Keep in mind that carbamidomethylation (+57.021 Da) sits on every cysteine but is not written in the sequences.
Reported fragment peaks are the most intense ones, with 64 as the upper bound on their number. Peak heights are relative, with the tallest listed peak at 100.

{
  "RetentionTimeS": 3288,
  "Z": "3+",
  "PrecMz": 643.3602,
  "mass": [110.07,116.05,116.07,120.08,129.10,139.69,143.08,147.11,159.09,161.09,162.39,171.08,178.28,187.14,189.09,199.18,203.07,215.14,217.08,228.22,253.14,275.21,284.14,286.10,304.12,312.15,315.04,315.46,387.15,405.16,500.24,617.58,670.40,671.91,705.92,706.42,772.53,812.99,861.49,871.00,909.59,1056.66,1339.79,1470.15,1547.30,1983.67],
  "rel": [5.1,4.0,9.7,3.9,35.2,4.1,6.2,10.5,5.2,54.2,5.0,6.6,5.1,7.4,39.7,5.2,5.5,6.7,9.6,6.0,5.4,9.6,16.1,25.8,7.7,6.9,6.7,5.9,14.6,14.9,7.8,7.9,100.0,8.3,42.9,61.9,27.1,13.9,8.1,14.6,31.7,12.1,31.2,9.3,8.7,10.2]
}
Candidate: TSDTIAPWFHGILTLKK
Assignment confidence: 0.99
Modified residues: none | Molecular formula: C91H142N22O24 | Calculated mass: 1927.0567 Da | Intensity explained: 83% | Bond coverage: 10 of 16 | Protein's organism: Homo sapiens | Residues the ladder does not order: T1-S2, P7-W8, G11-L15
Assignments: imm. H = 110.07, imm. F = 120.08, y1-H2O = 129.10, y1 = 147.11, imm. W = 159.09, a2 = 161.09, b2-H2O = 171.08, TI-CO internal = 187.14, b2 = 189.09, SD internal = 203.07, TI internal = 215.14, DT internal = 217.08, y2 = 275.21, PW internal = 284.14, b3-H2O = 286.10, b3 = 304.12, b4-H2O = 387.15, b4 = 405.16, b5-H2O = 500.24, y11(2+) = 670.40, y12(2+) = 705.92, y12(2+) iso1 = 706.42, y7 = 772.53, y14(2+) = 812.99, y15-H2O(2+) = 861.49, y8 = 909.59, y9 = 1056.66, y11 = 1339.79

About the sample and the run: The sample was taken from Homo sapiens. Proteolysis was carried out with trypsin. Peptide fragmentation: HCD.